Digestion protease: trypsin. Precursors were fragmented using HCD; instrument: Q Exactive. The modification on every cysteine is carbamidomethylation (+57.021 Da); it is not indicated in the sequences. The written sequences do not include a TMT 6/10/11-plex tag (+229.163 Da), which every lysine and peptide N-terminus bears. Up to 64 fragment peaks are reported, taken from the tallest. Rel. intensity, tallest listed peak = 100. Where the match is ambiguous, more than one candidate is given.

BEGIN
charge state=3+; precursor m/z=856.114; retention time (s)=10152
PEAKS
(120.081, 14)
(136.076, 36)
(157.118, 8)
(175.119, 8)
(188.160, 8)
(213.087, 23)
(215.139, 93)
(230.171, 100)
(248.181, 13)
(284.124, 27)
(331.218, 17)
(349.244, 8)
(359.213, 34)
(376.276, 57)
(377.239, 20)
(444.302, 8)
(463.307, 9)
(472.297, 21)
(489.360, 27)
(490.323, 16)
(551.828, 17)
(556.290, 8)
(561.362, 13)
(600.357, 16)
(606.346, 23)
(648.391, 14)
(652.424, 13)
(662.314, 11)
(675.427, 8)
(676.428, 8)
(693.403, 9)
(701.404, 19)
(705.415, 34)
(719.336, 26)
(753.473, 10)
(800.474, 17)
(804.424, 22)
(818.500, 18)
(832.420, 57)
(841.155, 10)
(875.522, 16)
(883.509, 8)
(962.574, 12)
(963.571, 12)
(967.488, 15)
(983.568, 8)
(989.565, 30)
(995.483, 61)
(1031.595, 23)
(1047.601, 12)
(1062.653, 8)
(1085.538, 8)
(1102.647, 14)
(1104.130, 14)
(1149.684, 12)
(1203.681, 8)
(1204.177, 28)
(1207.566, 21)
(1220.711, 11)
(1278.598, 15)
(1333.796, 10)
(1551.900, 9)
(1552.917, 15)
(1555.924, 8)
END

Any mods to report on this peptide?
No modification to report.

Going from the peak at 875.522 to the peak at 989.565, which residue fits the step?
Gap 114.043: asparagine (N), residue mass 114.043.

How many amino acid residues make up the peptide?
Residues: 18.

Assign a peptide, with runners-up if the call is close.
#1 TFQVLGNLYSEGDCTYLK (99%)

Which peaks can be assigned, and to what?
[(120.081, "immonium F"), (136.076, "immonium Y"), (230.171, "whole tag"), (331.218, "b1"), (376.276, "y1"), (377.239, "y4++"), (489.360, "y2"), (606.346, "b3"), (652.424, "y3"), (705.415, "b4"), (753.473, "y4"), (818.500, "b5"), (875.522, "b6"), (989.565, "b7"), (1102.647, "b8")]

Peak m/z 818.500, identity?
You are looking at b5 at m/z 818.500, which corresponds to the first 5 residues (TFQVL), charge 1+.

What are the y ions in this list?
y1, y2, y3 and y4.

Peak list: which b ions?
b1, b3, b4, b5, b6, b7 and b8.

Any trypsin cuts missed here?
No.